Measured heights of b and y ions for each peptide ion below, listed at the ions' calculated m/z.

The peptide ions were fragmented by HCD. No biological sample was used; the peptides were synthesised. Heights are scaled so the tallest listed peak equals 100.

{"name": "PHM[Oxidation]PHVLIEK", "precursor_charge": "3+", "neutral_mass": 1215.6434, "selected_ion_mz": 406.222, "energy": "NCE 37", "peaks": [[147.11, 80, "y1"], [235.12, 100, "b2"], [276.16, 34, "y2"], [308.64, 41, "b5++"], [358.17, 26, "b6++"], [382.15, 20, "b3"], [389.24, 24, "y3"], [502.32, 20, "y4"], [601.39, 11, "y5"], [616.27, 28, "b5"], [738.45, 14, "y6"], [835.50, 11, "y7"]]}

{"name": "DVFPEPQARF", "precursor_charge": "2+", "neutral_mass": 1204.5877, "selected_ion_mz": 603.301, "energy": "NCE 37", "peaks": [[166.09, 7, "y1"], [215.10, 25, "b2"], [309.67, 18, "y5++"], [322.19, 3, "y2"], [393.22, 5, "y3"], [422.72, 5, "y7++"], [496.25, 1, "y8++"], [521.28, 4, "y4"], [618.34, 100, "y5"], [747.38, 15, "y6"], [844.43, 85, "y7"], [991.50, 10, "y8"]]}

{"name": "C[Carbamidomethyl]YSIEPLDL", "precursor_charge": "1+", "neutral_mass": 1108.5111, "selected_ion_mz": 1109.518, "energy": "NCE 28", "peaks": [[324.10, 26, "b2"], [411.13, 31, "b3"], [457.27, 100, "y4"], [586.31, 14, "y5"], [653.26, 28, "b5"]]}

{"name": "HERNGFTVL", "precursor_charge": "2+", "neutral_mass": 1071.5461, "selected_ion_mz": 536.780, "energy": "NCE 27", "peaks": [[132.10, 23, "y1"], [231.17, 12, "y2"], [267.11, 5, "b2"], [269.13, 6, "b4++"], [371.17, 11, "b6++"], [421.70, 100, "b7++"], [471.23, 83, "b8++"], [741.34, 9, "b6"], [806.45, 13, "y7"], [842.39, 31, "b7"], [935.49, 18, "y8"], [941.46, 15, "b8"]]}

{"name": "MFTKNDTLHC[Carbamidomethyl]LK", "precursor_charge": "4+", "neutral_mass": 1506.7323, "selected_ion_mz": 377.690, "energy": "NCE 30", "peaks": [[147.11, 60, "y1"], [260.20, 19, "y2"], [279.12, 5, "b2"], [279.15, 47, "y4++"], [335.69, 14, "y5++"], [386.21, 20, "y6++"], [410.55, 13, "y10+++"], [420.23, 86, "y3"], [443.73, 15, "y7++"], [459.57, 11, "y11+++"], [500.75, 25, "y8++"], [557.29, 100, "y4"], [564.80, 37, "y9++"], [615.32, 18, "y10++"], [670.37, 18, "y5"], [771.42, 22, "y6"], [886.45, 16, "y7"], [1000.49, 31, "y8"]]}

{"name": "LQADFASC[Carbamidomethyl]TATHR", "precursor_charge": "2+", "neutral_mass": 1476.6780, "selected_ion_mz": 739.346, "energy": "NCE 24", "peaks": [[175.12, 21, "y1"], [242.15, 81, "b2"], [312.18, 15, "y2"], [313.19, 23, "b3"], [413.23, 18, "y3"], [428.21, 16, "b4"], [484.26, 10, "y4"], [575.28, 18, "b5"], [583.26, 13, "y10++"], [585.31, 8, "y5"], [618.77, 44, "y11++"], [682.80, 21, "y12++"], [745.34, 15, "y6"], [832.37, 58, "y7"], [903.41, 65, "y8"], [1050.48, 36, "y9"], [1065.47, 10, "b10"], [1165.51, 42, "y10"], [1166.51, 21, "b11"], [1236.54, 100, "y11"]]}

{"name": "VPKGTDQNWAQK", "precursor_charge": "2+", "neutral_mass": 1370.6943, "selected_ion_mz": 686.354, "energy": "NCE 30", "peaks": [[147.11, 10, "y1"], [197.13, 10, "b2"], [275.17, 8, "y2"], [325.22, 6, "b3"], [346.21, 4, "y3"], [382.24, 2, "b4"], [532.29, 4, "y4"], [588.29, 32, "y10++"], [598.32, 4, "b6"], [636.82, 100, "y11++"], [774.39, 10, "y6"], [840.42, 2, "b8"], [889.42, 3, "y7"], [990.46, 7, "y8"], [1026.50, 3, "b9"], [1047.49, 37, "y9"], [1097.54, 10, "b10"], [1175.58, 19, "y10"], [1272.63, 3, "y11"]]}

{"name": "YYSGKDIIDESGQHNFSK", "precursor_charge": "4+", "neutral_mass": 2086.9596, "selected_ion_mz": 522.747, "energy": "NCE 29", "peaks": [[147.11, 9, "y1"], [234.14, 3, "y2"], [300.14, 10, "b5++"], [327.13, 7, "b2"], [409.20, 4, "y7++"], [452.72, 12, "y8++"], [495.26, 8, "y4"], [517.24, 12, "y9++"], [539.93, 6, "y14+++"], [558.94, 8, "y15+++"], [587.95, 100, "y16+++"], [631.29, 18, "y11++"], [632.32, 10, "y5"], [636.29, 11, "b11++"], [642.31, 33, "y17+++"], [687.84, 4, "y12++"], [745.35, 11, "y13++"], [817.40, 5, "y7"], [827.39, 9, "b7"]]}

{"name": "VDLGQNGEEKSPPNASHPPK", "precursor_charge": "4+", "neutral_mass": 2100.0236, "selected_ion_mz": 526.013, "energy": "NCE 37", "peaks": [[147.11, 25, "y1"], [171.11, 14, "y3++"], [215.10, 33, "b2"], [244.17, 29, "y2"], [341.22, 100, "y3"], [424.22, 13, "y8++"], [472.75, 32, "y9++"], [478.28, 4, "y4"], [565.31, 5, "y5"], [580.31, 5, "y11++"], [636.35, 7, "y6"], [709.36, 6, "y13++"], [737.87, 11, "y14++"], [750.39, 12, "y7"], [794.89, 13, "y15++"], [847.44, 29, "y8"], [887.43, 14, "y17++"], [944.49, 29, "y9"], [1031.53, 11, "y10"]]}

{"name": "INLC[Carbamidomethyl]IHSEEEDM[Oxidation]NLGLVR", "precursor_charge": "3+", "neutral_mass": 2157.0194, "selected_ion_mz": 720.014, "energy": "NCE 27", "peaks": [[175.12, 22, "y1"], [228.13, 81, "b2"], [274.19, 18, "y2"], [341.22, 14, "b3"], [387.27, 11, "y3"], [409.73, 6, "y7++"], [444.29, 100, "y4"], [467.24, 5, "y8++"], [484.24, 2, "b8++"], [501.25, 5, "b4"], [531.77, 2, "y9++"], [548.76, 3, "b9++"], [557.38, 31, "y5"], [613.28, 2, "b10++"], [614.33, 2, "b5"], [670.79, 13, "b11++"], [671.42, 31, "y6"], [744.31, 5, "b12++"], [751.39, 4, "b6"], [772.85, 22, "y13++"], [818.46, 13, "y7"], [829.40, 14, "y14++"], [838.42, 3, "b7"], [857.87, 5, "b14++"], [909.41, 40, "y15++"], [933.48, 17, "y8"], [965.95, 94, "y16++"], [967.47, 22, "b8"], [992.46, 3, "b17++"], [1022.97, 72, "y17++"], [1062.52, 8, "y9"], [1096.51, 7, "b9"], [1191.57, 7, "y10"], [1225.55, 6, "b10"], [1320.61, 4, "y11"], [1340.58, 4, "b11"], [1407.64, 8, "y12"], [1544.70, 5, "y13"]]}

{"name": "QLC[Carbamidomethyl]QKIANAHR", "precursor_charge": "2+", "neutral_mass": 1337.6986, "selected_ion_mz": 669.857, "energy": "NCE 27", "peaks": [[175.12, 62, "y1"], [242.15, 20, "b2"], [312.18, 36, "y2"], [402.18, 30, "b3"], [497.26, 26, "y4"], [549.29, 54, "y9++"], [568.30, 100, "y5"], [605.83, 27, "y10++"], [681.38, 86, "y6"], [809.47, 63, "y7"], [937.53, 55, "y8"], [1097.56, 58, "y9"]]}

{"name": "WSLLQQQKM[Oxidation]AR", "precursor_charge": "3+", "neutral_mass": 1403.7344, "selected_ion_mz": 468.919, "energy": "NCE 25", "peaks": [[175.12, 1, "y1"], [246.16, 1, "y2"], [261.15, 1, "y4++"], [274.12, 8, "b2"], [325.18, 1, "y5++"], [387.20, 1, "b3"], [389.21, 3, "y6++"], [393.19, 3, "y3"], [453.23, 14, "y7++"], [500.29, 1, "b4"], [509.78, 41, "y8++"], [521.29, 3, "y4"], [566.32, 55, "y9++"], [580.30, 1, "b9++"], [609.83, 100, "y10++"], [628.35, 1, "b5"], [649.35, 3, "y5"], [777.40, 3, "y6"], [905.46, 2, "y7"], [1018.55, 1, "y8"]]}

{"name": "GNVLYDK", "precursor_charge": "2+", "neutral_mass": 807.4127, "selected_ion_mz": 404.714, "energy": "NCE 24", "peaks": [[136.07, 9, "imm(Y)"], [147.11, 25, "y1"], [172.07, 64, "b2"], [262.14, 27, "y2"], [269.65, 2, "y4++"], [271.14, 18, "b3"], [319.18, 8, "y5++"], [384.22, 2, "b4"], [425.20, 100, "y3"], [538.29, 83, "y4"], [637.36, 52, "y5"]]}

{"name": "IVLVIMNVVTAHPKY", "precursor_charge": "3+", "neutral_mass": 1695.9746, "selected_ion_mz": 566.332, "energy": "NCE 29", "peaks": [[182.08, 100, "y1"], [213.16, 44, "b2"], [310.18, 4, "y2"], [326.24, 14, "b3"], [407.23, 11, "y3"], [425.31, 2, "b4"], [580.30, 10, "y10++"], [636.84, 20, "y11++"], [686.38, 10, "y12++"], [716.37, 10, "y6"], [742.92, 22, "y13++"], [792.45, 8, "y14++"], [815.44, 15, "y7"], [914.51, 5, "y8"], [1028.55, 10, "y9"], [1159.59, 6, "y10"], [1272.68, 5, "y11"]]}